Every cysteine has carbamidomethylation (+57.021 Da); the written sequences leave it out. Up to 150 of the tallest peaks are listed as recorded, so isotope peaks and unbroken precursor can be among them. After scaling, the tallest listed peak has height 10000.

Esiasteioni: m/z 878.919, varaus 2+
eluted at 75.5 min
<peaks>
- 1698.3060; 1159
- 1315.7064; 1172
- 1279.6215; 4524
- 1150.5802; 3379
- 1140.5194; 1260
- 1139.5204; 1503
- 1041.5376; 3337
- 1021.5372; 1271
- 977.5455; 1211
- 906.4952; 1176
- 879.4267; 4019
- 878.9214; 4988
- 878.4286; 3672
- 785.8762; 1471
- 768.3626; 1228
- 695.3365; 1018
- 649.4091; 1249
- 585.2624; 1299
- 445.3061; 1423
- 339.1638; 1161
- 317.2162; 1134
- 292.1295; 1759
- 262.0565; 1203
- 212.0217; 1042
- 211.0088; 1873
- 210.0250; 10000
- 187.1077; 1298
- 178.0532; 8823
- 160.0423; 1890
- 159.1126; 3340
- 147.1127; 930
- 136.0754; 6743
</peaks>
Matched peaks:
- y1+ +K, 147.1127
- y3+ +GL, 317.2162
- y4+ +K, 445.3061
- y6+ +GF, 649.4091
- y8+ +EQ, 906.4952
- y9+ +D, 1021.5372
- y10+ +E, 1150.5802
- y11+ +E, 1279.6215
- y13++ +YQ, 785.8762
- b2+ +SV, 187.1077
- y12-H2O++, 695.3365
- a2+, 159.1126
- precursor++, 878.9214
- int YQ, 292.1295
- imm Y, 136.0754
- precursor++ 13C, 879.4267
Sequence: SVYQEEDEQGFKGLK
Estimated probability: 99%
PTMs: none | Backbone bonds with an ion: 9 of 14 | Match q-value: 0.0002 | Precursor neutral mass: 1755.823 Da

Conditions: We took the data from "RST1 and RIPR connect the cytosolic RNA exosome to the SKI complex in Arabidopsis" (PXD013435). Sample organism: Arabidopsis thaliana. Digestion was done with trypsin. Which instrument? Q Exactive.